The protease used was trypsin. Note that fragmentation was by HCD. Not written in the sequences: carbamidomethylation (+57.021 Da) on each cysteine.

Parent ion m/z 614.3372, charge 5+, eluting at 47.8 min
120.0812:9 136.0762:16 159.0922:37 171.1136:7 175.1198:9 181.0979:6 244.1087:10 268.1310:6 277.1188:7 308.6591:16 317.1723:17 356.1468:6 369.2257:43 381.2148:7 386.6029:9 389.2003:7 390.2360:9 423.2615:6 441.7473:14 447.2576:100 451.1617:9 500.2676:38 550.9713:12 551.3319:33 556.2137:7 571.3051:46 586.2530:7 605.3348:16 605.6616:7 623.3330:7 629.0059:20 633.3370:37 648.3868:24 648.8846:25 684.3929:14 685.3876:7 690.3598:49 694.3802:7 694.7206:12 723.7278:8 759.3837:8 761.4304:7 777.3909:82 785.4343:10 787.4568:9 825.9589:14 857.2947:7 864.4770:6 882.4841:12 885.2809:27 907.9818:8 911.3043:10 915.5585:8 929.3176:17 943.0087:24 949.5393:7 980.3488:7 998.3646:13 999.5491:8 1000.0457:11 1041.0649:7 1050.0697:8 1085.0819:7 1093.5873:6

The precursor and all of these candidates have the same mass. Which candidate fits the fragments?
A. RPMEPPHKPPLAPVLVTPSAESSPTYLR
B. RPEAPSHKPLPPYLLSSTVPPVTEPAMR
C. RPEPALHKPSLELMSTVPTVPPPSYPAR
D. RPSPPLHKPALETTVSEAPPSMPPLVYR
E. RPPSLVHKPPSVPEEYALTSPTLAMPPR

Candidate E. In terms of matched b and y ions, the counts are 2 for A, 1 for B, 2 for C, 3 for D and 21 for E.

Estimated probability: 0.99
Fragment matches:
| m/z | ion |
|---|---|
| 136.0762 | immonium Y |
| 175.1198 | y1 |
| 356.1468 | internal PEE |
| 369.2257 | y3 |
| 381.2148 | internal PPSV |
| 441.7473 | y8 2+ |
| 500.2676 | y4 |
| 550.9713 | b15 3+ |
| 551.3319 | b5 |
| 571.3051 | y5 |
| 605.3348 | b16 3+ |
| 629.0059 | b17 3+ |
| 648.3868 | b12 2+ |
| 648.8846 | b12 2+ M+1 |
| 684.3929 | y6 |
| 761.4304 | b14 2+ |
| 785.4343 | y7 |
| 787.4568 | b7 |
| 825.9589 | b15 2+ |
| 864.4770 | y8-H2O |
| 882.4841 | y8 |
| 915.5585 | b8 |
| 943.0087 | b17 2+ |
| 999.5491 | b18 2+ |
| 1000.0457 | b18 2+ M+1 |
| 1041.0649 | b19-H2O 2+ |
| 1050.0697 | b19 2+ |
| 1085.0819 | b20-NH3 2+ |
| 1093.5873 | b20 2+ |